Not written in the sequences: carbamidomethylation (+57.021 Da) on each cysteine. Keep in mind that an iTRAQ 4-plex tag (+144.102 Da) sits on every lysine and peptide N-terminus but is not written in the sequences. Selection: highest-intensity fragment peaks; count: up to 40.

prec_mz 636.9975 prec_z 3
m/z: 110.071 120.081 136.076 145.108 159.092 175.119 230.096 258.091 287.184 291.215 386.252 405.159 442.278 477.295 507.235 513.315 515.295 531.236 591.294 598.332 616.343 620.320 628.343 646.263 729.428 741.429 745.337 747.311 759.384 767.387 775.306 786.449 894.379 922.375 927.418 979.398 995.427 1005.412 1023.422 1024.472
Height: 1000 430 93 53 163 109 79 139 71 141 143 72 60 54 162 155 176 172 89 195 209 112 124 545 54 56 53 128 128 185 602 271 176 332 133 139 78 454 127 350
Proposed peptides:
  AAVETLGVPCFLGGMSR - 0.99
Formula: C80[13C]3H137N22[15N]O24S2 | Calculated monoisotopic mass: 1907.9719 Da | Mass error: -0.7 ppm | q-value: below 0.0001 | From protein: 2-hydroxyacyl-CoA lyase 2 (Ilvbl, Q8BU33) | Species: Mus musculus | Order not fixed by the main ion series: A1-A2, G13-S16
Assigned peaks: immonium F (120.081), tag ion (145.108), y1 (175.119), b2 (287.184), b3 (386.252), PCF internal (405.159), y5 (507.235), b4 (515.295), b5-H2O (598.332), b5 (616.343), y6 (620.320), b6 (729.428), y7 (767.387), b7 (786.449), y8 (927.418), y9 (1024.472)

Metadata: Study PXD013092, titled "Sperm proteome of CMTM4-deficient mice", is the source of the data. The sample was sourced from Mus musculus. Conditions of this sample: material: sperm; itraq mix: Cmtm4 knockout and wild type. Digestion protease: trypsin. Mass spectrometer: Q Exactive.